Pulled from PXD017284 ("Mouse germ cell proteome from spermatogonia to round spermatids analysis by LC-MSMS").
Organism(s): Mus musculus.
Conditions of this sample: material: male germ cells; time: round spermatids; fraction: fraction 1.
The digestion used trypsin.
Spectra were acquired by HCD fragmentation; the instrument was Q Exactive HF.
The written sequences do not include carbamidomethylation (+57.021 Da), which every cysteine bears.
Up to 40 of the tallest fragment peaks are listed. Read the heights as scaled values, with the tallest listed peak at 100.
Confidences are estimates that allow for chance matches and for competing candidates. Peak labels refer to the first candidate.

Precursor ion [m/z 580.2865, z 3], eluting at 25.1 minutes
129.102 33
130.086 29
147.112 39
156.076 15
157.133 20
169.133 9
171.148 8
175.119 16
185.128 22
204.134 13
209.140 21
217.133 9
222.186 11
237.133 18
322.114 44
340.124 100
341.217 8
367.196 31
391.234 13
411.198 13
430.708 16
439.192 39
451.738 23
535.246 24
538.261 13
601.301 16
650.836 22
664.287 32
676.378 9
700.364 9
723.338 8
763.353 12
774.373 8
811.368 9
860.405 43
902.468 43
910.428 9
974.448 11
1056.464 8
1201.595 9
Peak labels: y1 at 147.112, y3 at 391.234, y5 at 676.378, y7 at 902.468, y7²⁺ at 451.738, y11 at 1201.595, y11²⁺ at 601.301, y12²⁺ at 650.836, y13²⁺ at 700.364, b3 at 340.124, b4 at 439.192, b5 at 538.261, b8 at 723.338, y1-H2O at 129.102, y1-NH3 at 130.086, b3-H2O at 322.114, a4 at 411.198, int(HV-CO) at 209.140, int(HV) at 237.133
Assignment: SDHVVGAGNPEREPFK
Conf.: secure, 99%
Runners-up: none in contention
Modified residues: none
Elemental formula: C75H115N23O25
Calculated mass: 1737.8434 Da
Cleavages seen: 8 of 15
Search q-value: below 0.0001
Source protein: Doublesex- and mab-3-related transcription factor B1 (Dmrtb1, A2A9I7)
Location: 202-217
Observed mass: 1737.838 Da